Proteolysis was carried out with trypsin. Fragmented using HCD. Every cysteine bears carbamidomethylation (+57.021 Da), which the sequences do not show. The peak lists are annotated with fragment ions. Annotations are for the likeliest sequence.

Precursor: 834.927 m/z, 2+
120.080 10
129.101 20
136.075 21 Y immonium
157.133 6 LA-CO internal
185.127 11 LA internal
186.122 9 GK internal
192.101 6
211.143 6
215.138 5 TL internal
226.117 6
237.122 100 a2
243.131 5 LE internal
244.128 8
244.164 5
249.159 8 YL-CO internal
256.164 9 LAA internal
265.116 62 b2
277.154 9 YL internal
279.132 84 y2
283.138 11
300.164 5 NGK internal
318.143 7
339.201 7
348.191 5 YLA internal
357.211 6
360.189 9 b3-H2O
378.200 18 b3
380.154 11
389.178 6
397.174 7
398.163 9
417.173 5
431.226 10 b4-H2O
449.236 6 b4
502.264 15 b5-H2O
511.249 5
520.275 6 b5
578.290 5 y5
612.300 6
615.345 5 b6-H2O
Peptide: TYLAALETLDNGKPY
Estimated probability: 90%
Elemental formula: C76H117N17O25
Theoretical neutral mass: 1667.8407 Da
Intensity explained: 75%
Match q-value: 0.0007
Observed mass: 1667.839 Da
Cleavage: one end was not made by the enzyme